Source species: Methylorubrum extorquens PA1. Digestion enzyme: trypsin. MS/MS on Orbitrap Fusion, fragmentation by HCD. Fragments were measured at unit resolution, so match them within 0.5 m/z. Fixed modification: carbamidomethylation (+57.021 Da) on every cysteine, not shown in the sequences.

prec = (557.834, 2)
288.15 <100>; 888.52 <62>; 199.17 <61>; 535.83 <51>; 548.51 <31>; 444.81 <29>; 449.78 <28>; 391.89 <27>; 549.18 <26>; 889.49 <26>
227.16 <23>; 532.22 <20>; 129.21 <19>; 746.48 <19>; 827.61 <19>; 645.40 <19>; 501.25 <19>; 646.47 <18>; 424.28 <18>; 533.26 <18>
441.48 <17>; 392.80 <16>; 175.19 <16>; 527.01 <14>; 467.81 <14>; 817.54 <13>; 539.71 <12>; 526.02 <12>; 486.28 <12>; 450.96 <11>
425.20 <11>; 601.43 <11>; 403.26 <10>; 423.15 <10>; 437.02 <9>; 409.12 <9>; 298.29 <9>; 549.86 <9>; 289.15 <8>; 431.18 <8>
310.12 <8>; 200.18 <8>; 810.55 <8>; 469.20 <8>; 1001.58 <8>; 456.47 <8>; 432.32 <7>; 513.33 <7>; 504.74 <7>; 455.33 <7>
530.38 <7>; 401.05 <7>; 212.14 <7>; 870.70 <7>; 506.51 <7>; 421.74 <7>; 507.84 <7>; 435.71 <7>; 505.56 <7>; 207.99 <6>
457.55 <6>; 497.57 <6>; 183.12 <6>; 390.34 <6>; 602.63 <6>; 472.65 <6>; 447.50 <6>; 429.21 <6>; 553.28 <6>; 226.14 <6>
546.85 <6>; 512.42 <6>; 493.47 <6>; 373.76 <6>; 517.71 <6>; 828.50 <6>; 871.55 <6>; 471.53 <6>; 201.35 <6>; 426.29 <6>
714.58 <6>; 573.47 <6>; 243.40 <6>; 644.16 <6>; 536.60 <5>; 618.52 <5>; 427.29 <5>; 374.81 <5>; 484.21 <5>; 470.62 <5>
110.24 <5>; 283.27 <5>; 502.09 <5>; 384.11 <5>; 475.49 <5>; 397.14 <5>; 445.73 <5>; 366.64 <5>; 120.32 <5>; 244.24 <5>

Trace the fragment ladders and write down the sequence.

Since the precursor at m/z 557.834 has charge 2+, its neutral mass is 1113.653 Da.

y series, C-terminal end first, starting from the mass of water plus a proton (19.018):
y1 175.19: +156.17 = R
y2 288.15: +112.96 = L/I
y3 403.26: +115.11 = D
y5 645.40: +242.14 = possibly E + L/I, or K/Q + N
y6 746.48: +101.08 = T
y7 817.54: +71.06 = A
y8 888.52: +70.98 = A
y9 1001.58: +113.06 = L/I
From the final y ion to the whole peptide (MH+): 113.08 = L/I

b series from the N-terminal end, starting value H+ (1.007):
b2 227.16: +226.15 = possibly E + P, or L/I + L/I
b3 298.29: +71.13 = A
b(n) 827.61: +529.32 = a stretch that the mass alone does not identify
Taking water and the last b ion from MH+ leaves 269.04 = possibly L/I + R

Putting the steps together: LLAAT[gap 242.14]DLR. This is not a full sequence. Leu and Ile weigh the same, so both are written L.

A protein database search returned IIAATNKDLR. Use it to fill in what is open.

The gap of 242.14 is NK, calculated 242.138.
The peptide's calculated mass is 1113.651 Da.

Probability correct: 99%
Peak labels: y1 +R at 175.19; y2 +L at 288.15; y3 +D at 403.26; y5 +NK at 645.40; y6 +T at 746.48; y6++ at 373.76; y7 +A at 817.54; y8 +A at 888.52; y8++ at 444.81; y9 +I at 1001.58; y9++ at 501.25; b2 +II at 227.16; b3 +A at 298.29; b8 at 827.61; y4-H2O at 513.33; b8-NH3 at 810.55; a2 at 199.17; p-H2O++ at 548.51; b8 M+1 at 828.50; y8 M+1 at 889.49